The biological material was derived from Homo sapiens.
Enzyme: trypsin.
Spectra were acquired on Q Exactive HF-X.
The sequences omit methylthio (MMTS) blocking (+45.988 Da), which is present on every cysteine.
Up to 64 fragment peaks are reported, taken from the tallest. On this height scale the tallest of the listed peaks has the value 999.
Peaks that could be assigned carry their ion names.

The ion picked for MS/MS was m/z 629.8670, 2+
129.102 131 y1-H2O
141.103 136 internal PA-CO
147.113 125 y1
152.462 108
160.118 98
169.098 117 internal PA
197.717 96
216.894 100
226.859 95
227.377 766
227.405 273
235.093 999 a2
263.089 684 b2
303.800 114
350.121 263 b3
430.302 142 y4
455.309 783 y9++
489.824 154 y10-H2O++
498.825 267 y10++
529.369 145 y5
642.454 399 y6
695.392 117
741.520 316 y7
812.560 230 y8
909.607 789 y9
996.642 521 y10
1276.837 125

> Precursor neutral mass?
It comes to 1257.719 Da, via (m/z − 1.00728) × 2.

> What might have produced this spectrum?
CLSPAVIVGLLK
Assignment confidence: 0.99
Alternative assignments: none in contention